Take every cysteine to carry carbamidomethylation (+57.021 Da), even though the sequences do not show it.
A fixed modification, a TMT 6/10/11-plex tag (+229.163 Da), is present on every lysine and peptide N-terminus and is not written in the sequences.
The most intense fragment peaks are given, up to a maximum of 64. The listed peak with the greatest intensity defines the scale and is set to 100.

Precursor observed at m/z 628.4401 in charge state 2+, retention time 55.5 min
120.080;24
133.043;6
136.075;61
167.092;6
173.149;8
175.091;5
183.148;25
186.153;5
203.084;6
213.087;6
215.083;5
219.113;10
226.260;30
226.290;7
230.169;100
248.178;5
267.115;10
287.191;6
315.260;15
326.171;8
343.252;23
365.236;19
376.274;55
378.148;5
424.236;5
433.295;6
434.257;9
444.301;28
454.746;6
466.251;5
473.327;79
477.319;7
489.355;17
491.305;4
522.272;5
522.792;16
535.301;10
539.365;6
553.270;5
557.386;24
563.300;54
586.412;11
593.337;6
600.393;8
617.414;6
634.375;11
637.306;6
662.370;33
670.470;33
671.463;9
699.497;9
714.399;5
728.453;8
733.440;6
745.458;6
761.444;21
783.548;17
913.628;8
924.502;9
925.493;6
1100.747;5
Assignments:
- 376.27: y1
- 473.33: y2
- 586.41: y3
- 699.50: y4
- 913.63: y6
- 343.25: b1
- 444.30: b2
- 557.39: b3
- 670.47: b4
- 783.55: b5
- 315.26: a1
- 230.17: intact tag
Proposed peptide: ITILLPK, very strong
Chemical formula: C55[13C]8H112N10[15N]2O13
Share of listed intensity explained: 42%
Cleavages seen: 6 of 6
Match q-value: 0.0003
Source protein: DNA-directed RNA polymerase III subunit RPC7-like (POLR3GL, Q9BT43)
Organism: Homo sapiens
Stretches of unproven order: none

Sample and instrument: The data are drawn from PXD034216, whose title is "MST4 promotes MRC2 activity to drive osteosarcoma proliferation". The analysed material came from Homo sapiens. Experimental condition: strain: SaOS-2; material: osteosarcoma cells; tmt mix: MST4 overexpression and empty vector control, three replicates each. Proteins were cut into peptides with trypsin. Acquired on Orbitrap Fusion with HCD.